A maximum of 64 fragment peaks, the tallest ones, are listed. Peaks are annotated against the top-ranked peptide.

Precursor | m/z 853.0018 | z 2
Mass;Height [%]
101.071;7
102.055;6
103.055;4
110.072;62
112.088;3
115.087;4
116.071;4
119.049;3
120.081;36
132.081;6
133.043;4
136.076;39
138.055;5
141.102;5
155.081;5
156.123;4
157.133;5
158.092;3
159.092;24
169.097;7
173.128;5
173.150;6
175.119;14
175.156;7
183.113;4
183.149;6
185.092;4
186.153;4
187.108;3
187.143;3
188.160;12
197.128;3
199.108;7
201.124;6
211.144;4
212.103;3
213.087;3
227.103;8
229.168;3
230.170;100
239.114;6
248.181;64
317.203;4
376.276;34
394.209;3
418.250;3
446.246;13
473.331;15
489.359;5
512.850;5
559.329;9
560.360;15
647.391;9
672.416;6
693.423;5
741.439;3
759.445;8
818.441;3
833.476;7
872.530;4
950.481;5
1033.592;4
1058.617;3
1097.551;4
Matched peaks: 376.276 y1, 560.360 y3, 647.391 y4, 833.476 y5, 1033.592 y7, 317.203 b1, 446.246 b2, 559.329 b3, 672.416 b4, 759.445 b5, 872.530 b6, 1058.617 b7, 741.439 b5-H2O, 418.250 a2, 102.055 E immonium, 159.092 W immonium, 230.170 tag ion
Match: [TMT6plex]-SEILSLWSPSK[TMT6plex] (confidence 0.95)
Modifications: a TMT 6/10/11-plex tag on the N-terminus and a TMT 6/10/11-plex tag on K11
Molecular formula: C73[13C]8H131N15[15N]2O22
Calculated mass: 1703.9864 Da
Bond coverage: 9 of 10
Protein: Apolipoprotein B (APOB, E1BNR0)
Protein positions: 1132-1142
Taxon: Bos taurus
Neutral mass: 1703.989 Da
Residues the ladder does not order: P9-S10

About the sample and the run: The sample derives from Bos taurus. BCA protein assay; 35 µg protein reduced (DTT), alkylated (IAA), acetone-precipitated, trypsin-digested; TMT sixplex labelling with pooled internal standard; DDA LC-MS/MS on Q Exactive. The sample: material: serum. The proteins underwent trypsin digestion. Analysis was carried out on Q Exactive.